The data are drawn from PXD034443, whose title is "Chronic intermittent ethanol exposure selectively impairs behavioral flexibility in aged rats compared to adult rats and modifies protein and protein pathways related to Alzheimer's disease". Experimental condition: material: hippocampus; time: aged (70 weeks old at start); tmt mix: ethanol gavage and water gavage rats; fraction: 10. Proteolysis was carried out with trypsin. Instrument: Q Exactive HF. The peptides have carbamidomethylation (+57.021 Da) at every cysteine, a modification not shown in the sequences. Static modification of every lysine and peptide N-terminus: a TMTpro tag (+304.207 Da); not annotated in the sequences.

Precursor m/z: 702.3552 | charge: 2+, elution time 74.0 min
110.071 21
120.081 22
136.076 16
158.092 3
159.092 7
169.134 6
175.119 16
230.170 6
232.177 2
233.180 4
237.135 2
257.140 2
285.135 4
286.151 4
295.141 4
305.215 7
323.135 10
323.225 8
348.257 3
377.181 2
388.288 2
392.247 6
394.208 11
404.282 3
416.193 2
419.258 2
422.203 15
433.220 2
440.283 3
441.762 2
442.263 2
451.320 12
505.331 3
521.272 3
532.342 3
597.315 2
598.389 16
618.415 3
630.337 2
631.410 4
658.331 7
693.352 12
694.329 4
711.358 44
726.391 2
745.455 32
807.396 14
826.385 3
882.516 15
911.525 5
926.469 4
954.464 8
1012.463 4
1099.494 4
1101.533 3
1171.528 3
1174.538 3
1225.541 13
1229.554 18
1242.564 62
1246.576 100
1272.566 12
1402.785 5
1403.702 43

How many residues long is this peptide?
Peptide length = 8 residues.

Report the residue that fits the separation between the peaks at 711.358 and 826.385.
A difference of 115.027 is observed; it matches aspartate (D), residue mass 115.027.

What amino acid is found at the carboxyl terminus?
R, that is, arginine.

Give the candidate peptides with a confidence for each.
SWDNFFQR
P(correct): 99%
Close rivals: none in contention

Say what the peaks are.
711.358 (y5), 1403.702 (parent), 120.081 (imm. F), 175.119 (y1), 807.396 (b4), 693.352 (b3), 954.464 (b5), 305.215 (intact tag), 159.092 (imm. W), 392.247 (b1), 926.469 (a5), 1012.463 (y7), 694.329 (y5-NH3), 286.151 (y2-NH3), 826.385 (y6), 158.092 (y1-NH3), 1101.533 (b6), 433.220 (y3-NH3), 597.315 (y4)

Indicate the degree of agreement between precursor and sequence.
From the calculated m/z, 702.3550, an error of +0.3 ppm follows.